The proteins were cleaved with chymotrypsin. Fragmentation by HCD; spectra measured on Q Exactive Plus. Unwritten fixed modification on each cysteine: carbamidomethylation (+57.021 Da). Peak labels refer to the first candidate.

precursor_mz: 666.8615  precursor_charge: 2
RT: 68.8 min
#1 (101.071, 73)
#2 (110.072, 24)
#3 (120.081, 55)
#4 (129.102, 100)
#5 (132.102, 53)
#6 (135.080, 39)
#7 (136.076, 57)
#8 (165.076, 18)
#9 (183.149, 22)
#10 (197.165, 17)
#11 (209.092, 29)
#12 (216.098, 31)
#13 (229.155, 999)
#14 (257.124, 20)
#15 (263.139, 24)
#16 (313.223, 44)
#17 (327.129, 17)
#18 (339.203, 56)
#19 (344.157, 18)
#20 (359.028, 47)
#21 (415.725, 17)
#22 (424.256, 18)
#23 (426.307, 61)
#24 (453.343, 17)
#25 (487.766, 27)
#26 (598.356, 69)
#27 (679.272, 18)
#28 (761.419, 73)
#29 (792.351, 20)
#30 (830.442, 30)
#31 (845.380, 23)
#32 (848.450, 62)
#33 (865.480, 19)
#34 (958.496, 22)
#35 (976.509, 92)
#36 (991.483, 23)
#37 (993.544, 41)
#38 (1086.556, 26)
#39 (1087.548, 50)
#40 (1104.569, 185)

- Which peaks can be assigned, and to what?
  y1: 132.102
y2: 229.155
b3: 313.223
b4: 426.307
b6: 598.356
b7: 761.419
b8: 848.450
b9: 976.509
b10: 1104.569
y3-H2O: 339.203
b8-H2O: 830.442
b8-H2O++: 415.725
b9-H2O: 958.496
b10-H2O: 1086.556
b10-NH3: 1087.548
internal-SQ: 216.098
internal-QQ: 257.124
internal-SQQ: 344.157
imm(Q): 101.071
imm(Y): 136.076

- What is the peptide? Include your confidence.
  KAILGDYSQQPL, 0.99

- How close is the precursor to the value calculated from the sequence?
  Error in ppm: -0.1 (calculated m/z 666.8615).